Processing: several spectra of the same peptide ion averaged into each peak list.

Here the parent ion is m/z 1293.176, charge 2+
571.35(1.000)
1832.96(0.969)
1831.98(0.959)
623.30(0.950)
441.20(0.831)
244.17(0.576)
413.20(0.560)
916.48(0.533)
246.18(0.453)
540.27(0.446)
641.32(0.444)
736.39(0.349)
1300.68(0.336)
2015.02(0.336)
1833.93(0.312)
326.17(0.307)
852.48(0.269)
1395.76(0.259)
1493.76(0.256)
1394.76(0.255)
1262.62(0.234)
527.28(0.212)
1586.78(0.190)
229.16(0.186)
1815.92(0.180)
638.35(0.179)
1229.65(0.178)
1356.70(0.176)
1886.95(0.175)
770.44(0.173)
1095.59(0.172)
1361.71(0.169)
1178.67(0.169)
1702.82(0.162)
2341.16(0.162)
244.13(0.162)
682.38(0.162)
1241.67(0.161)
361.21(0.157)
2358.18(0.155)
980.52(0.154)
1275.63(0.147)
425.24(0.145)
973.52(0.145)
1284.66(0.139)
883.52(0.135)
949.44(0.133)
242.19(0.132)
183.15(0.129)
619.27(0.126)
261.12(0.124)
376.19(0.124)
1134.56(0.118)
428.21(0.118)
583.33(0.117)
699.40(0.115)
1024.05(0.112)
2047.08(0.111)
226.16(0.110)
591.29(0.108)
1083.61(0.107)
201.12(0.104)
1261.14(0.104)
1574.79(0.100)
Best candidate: E[-18.0106]TDIVTLPIQHDSAAELAQPLDVK
Estimated confidence: 0.98
Other contenders: none
Elemental formula: C114H185N29O39; Intensity explained: 65%; Protein match: Respiratory nitrate reductase 1 alpha chain (narG, P09152); Residues: 845-868; Order not fixed by the main ion series: E1-I4, P8-Q10, S13-A14, A15-E16, P20-L21, V23-K24
Fragment matches:
m/z 201.12: int. VT
m/z 229.16: y2-NH3+
m/z 246.18: y2+
m/z 326.17: int. PLD
m/z 361.21: y3+
m/z 413.20: a4+
m/z 425.24: int. PLDV
m/z 441.20: b4+
m/z 540.27: b5+
m/z 571.35: y5+
m/z 591.29: int. PIQHD
m/z 623.30: b6-H2O+
m/z 641.32: b6+
m/z 682.38: y6-NH3+
m/z 699.40: y6+
m/z 736.39: b7-H2O+
m/z 770.44: y7+
m/z 883.52: y8+
m/z 916.48: y17++
m/z 1083.61: y10+
m/z 1229.65: b11+
m/z 1241.67: y12+
m/z 1284.66: precursor-NH3++
m/z 1356.70: y13+
m/z 1493.76: y14+
m/z 1702.82: b16+
m/z 1815.92: b17+
m/z 1831.98: y17+
m/z 1832.96: y17+ isotope
m/z 1886.95: b18+
m/z 2015.02: b19+

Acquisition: The sample was taken from Escherichia coli. Frag. method: HCD.